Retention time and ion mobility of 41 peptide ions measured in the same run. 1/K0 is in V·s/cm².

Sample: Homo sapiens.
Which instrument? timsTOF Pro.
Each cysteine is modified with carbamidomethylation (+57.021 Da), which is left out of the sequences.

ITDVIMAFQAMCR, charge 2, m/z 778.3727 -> 1/K0 1.052, RT 81.4 min
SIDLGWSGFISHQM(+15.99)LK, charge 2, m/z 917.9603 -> 1/K0 1.194, RT 73.4 min
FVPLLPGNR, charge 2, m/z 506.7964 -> 1/K0 0.858, RT 56.1 min
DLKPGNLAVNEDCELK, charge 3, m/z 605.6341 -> 1/K0 0.837, RT 49.4 min
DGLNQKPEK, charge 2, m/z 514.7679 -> 1/K0 0.850, RT 3.8 min
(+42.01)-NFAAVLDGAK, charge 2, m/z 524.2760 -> 1/K0 0.852, RT 35.0 min
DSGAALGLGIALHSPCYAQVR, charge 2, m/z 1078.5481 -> 1/K0 1.323, RT 70.4 min
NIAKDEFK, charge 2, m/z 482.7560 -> 1/K0 0.853, RT 18.9 min
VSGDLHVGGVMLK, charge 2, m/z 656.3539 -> 1/K0 0.962, RT 46.6 min
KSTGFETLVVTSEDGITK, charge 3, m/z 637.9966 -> 1/K0 0.847, RT 58.9 min
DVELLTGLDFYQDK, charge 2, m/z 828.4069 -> 1/K0 1.070, RT 89.2 min
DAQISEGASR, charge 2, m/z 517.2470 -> 1/K0 0.820, RT 17.8 min
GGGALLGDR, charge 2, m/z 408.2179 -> 1/K0 0.769, RT 24.9 min
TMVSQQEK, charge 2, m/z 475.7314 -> 1/K0 0.809, RT 5.9 min
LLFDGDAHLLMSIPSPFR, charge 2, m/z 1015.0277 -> 1/K0 1.242, RT 101.1 min
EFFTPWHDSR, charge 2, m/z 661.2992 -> 1/K0 0.947, RT 52.3 min
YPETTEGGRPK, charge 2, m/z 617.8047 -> 1/K0 0.920, RT 15.7 min
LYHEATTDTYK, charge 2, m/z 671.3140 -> 1/K0 0.960, RT 22.5 min
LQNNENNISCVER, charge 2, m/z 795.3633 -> 1/K0 1.005, RT 29.5 min
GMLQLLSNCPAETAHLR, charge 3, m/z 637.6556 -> 1/K0 0.921, RT 65.3 min
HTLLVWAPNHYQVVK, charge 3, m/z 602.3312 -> 1/K0 0.905, RT 53.5 min
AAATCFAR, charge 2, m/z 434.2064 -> 1/K0 0.764, RT 19.8 min
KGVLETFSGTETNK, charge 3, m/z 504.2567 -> 1/K0 0.791, RT 37.4 min
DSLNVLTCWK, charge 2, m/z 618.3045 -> 1/K0 0.932, RT 68.3 min
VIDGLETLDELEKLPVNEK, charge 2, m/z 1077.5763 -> 1/K0 1.284, RT 83.7 min
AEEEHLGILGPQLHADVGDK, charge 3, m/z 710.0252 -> 1/K0 0.935, RT 52.3 min
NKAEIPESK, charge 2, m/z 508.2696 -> 1/K0 0.819, RT 8.9 min
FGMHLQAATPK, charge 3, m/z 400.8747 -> 1/K0 0.778, RT 37.0 min
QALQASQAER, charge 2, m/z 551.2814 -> 1/K0 0.865, RT 17.5 min
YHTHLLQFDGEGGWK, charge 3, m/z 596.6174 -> 1/K0 0.872, RT 50.2 min
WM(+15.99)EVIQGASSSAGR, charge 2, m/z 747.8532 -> 1/K0 1.025, RT 68.0 min
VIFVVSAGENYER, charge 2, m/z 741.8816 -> 1/K0 1.011, RT 57.9 min
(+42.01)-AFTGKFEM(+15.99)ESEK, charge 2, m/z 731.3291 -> 1/K0 1.059, RT 45.7 min
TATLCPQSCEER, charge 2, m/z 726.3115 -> 1/K0 0.959, RT 26.3 min
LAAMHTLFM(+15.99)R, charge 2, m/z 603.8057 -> 1/K0 0.964, RT 45.1 min
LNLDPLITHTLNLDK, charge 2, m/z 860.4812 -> 1/K0 1.129, RT 79.3 min
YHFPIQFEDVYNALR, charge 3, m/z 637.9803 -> 1/K0 0.890, RT 87.3 min
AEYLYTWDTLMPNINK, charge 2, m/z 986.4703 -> 1/K0 1.179, RT 89.1 min
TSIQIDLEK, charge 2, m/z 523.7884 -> 1/K0 0.860, RT 46.6 min
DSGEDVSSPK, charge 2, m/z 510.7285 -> 1/K0 0.839, RT 15.5 min
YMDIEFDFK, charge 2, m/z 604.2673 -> 1/K0 0.889, RT 73.8 min